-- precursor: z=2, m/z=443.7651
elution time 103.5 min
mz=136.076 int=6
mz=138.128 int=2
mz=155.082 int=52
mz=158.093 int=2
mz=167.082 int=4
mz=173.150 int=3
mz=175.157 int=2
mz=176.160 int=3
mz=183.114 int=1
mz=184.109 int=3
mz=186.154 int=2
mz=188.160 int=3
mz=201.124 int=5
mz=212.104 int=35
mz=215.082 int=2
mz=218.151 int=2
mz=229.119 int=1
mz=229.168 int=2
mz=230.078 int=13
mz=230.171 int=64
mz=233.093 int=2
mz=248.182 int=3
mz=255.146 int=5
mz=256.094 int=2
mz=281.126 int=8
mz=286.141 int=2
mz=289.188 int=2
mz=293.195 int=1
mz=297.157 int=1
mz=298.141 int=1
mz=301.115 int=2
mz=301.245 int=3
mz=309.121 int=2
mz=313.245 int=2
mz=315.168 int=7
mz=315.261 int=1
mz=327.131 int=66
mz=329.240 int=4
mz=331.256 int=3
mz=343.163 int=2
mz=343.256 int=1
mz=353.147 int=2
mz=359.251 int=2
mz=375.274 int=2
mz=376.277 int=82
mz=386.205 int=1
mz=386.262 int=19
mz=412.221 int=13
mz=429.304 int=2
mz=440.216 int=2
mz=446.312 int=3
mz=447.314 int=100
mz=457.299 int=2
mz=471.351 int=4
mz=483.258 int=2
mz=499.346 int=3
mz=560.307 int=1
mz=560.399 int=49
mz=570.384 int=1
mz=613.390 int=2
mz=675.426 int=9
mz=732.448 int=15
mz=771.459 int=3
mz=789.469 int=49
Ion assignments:
* 376.277 = y(1) +K(tmt)
* 447.314 = y(2) +A
* 560.399 = y(3) +L
* 327.131 = b(4)
* 440.216 = b(5) +L
* 359.251 = y(1)-NH3
* 429.304 = y(2)-H2O
* 309.121 = b(4)-H2O
* 412.221 = a(5)
* 155.082 = internal PG
* 230.171 = tag ion
Call: GDPGLAK(tmt) (0.50); GPDGLAK(tmt) (0.15)
These differ by one swap of neighbours.
Measured neutral mass: 885.516 Da

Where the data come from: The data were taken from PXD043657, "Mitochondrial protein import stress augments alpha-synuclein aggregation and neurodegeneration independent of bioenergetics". Species: Mus musculus. The digest was prepared with trypsin. Acquisition instrument: Orbitrap Fusion Lumos.